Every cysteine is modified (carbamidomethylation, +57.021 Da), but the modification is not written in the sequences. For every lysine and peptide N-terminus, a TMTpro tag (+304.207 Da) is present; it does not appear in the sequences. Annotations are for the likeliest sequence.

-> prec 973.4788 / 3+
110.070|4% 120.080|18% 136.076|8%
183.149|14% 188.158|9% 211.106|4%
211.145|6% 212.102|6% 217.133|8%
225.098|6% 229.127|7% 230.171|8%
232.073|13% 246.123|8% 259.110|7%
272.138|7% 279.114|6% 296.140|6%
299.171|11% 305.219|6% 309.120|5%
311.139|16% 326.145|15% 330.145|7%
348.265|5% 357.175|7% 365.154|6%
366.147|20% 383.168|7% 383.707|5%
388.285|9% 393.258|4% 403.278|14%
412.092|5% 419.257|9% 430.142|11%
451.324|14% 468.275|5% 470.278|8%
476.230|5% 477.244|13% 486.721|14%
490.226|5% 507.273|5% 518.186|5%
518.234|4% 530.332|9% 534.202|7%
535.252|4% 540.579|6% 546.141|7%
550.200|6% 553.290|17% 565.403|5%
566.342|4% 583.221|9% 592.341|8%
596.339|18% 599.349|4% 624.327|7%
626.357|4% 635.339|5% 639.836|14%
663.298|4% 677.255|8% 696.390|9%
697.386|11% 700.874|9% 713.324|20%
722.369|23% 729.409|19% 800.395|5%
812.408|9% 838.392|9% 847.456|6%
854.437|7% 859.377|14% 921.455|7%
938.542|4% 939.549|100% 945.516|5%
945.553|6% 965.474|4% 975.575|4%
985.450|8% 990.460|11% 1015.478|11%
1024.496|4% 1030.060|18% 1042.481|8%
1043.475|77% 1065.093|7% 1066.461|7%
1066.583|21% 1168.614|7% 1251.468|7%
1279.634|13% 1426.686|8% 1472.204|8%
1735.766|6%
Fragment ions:
mz,ion
939.549,y5
1043.475,b6
729.409,y3
596.339,b2
120.080,imm(F)
326.145,internal PNN
451.324,y1
1015.478,a6
697.386,b3
812.408,b4
136.076,imm(Y)
470.278,y5++
592.341,y7++
383.168,internal PNNG
1735.766,b12
468.275,b1
566.342,y2
965.474,y14-NH3++
First choice: YQTDCAPNNGYFMIPLYDK
Match confidence: firm, 99%
Mods: only the fixed ones; Molecular formula: C120[13C]14H198N26[15N]4O38S2; Calculated monoisotopic mass: 2917.4276 Da; Bonds covered: 10 of 18; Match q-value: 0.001

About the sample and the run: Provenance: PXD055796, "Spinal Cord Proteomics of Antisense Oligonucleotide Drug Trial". The material is from Homo sapiens. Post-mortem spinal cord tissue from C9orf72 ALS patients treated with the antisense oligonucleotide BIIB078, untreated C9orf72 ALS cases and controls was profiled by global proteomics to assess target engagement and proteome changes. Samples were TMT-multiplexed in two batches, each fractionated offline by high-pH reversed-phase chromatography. Cleavage enzyme: trypsin. Spectra were acquired by HCD fragmentation; the instrument was Orbitrap Astral.